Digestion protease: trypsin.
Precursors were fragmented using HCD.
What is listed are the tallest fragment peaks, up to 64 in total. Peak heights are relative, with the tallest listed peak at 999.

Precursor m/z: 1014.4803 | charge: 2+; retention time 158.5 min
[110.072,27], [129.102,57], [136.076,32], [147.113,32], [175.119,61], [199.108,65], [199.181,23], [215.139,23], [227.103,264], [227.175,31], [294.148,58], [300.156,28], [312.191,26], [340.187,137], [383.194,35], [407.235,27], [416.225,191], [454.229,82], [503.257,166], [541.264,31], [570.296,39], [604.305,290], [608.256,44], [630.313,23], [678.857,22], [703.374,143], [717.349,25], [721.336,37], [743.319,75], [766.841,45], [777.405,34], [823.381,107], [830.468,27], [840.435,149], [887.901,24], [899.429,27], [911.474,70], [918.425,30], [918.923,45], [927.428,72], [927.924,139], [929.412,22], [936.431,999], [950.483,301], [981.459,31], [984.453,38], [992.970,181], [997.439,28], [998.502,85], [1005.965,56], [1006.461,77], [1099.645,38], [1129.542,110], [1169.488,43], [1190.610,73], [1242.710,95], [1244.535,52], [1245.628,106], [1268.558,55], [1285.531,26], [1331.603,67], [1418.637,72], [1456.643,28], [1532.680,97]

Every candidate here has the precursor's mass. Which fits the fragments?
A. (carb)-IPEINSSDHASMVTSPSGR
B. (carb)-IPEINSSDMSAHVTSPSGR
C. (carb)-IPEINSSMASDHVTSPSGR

(B)
How many b and y ions match? 15 for A, 18 for B and 15 for C.

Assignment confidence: confident
Peak identities: 936.431: y18^2 | 604.305: y6 | 227.103: int PE | 416.225: y4 | 503.257: y5 | 840.435: y8 | 703.374: y7 | 927.924: y18-NH3^2 | 340.187: int PEI | 1129.542: y11 | 823.381: y16^2 | 1532.680: y15 | 998.502: y10 | 454.229: int PEIN | 1006.461: precursor-NH3^2 M+1 | 927.428: b18^2 | 1418.637: y14 | 911.474: y9 | 1331.603: y13 | 199.108: int PE-CO | 175.119: y1 | 129.102: a1 | 1005.965: precursor-NH3^2 | 766.841: y15^2 | 383.194: b3 | 541.264: int PEINS | 110.072: imm H | 887.901: y17^2